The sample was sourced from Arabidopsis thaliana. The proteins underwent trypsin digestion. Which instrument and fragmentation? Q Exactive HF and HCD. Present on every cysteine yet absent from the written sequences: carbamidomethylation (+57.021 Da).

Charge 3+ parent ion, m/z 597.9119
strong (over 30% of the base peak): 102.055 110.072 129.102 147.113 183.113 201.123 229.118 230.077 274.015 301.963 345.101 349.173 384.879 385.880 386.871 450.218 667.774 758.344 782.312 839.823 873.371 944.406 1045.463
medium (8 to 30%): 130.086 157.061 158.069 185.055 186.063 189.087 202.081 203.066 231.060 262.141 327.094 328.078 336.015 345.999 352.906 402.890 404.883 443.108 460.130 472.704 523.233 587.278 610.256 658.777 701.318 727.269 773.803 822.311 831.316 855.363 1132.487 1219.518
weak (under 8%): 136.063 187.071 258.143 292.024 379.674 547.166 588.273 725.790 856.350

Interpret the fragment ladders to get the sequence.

The precursor is at m/z 597.9119, its charge is 3+, and its neutral mass is 1790.714 Da.

Series: y; read from: C-terminus; start: water plus a proton (19.018):
y1 147.113: +128.095 = K
y2 262.141: +115.028 = D
y3 349.173: +87.032 = S
y4 450.218: +101.045 = T
y5 587.278: +137.060 = H
y6 701.318: +114.040 = N
y7 758.344: +57.026 = G
y8 873.371: +115.027 = D
y9 944.406: +71.035 = A
y10 1045.463: +101.057 = T
y11 1132.487: +87.024 = S
y12 1219.518: +87.031 = S
MH+ - last y ion: 572.20 = an unresolved gap

The steps fix <572.20>SSTADGNHTSDK, where a mass stands for residues that they leave open.

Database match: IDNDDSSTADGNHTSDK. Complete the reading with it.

IDNDD weighs 572.208, for the gap of 572.20.
The whole peptide comes to 1790.719 Da, against 1790.714 measured.

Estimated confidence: firm, 99%
Interpreted peaks: 110.072 [immonium H]; 129.102 [y1-H2O+]; 130.086 [y1-NH3+]; 147.113 [y1+]; 185.055 [int DS-H2O]; 187.071 [int AD]; 189.087 [int ST]; 201.123 [a2+]; 202.081 [int DN-CO]; 203.066 [int DS]; 229.118 [b2+]; 230.077 [int DN]; 231.060 [int DD]; 262.141 [y2+]; 345.101 [int DND]; 349.173 [y3+]; 379.674 [y7++]; 450.218 [y4+]; 460.130 [int DNDD]; 472.704 [y9++]; 523.233 [y10++]; 587.278 [y5+]; 610.256 [y12++]; 658.777 [y13-H2O++]; 667.774 [y13++]; 701.318 [y6+]; 758.344 [y7+]; 773.803 [y15-NH3++]; 782.312 [y15++]; 839.823 [y16++]; 855.363 [y8-H2O+]; 856.350 [y8-NH3+]; 873.371 [y8+]; 944.406 [y9+]; 1045.463 [y10+]; 1132.487 [y11+]; 1219.518 [y12+]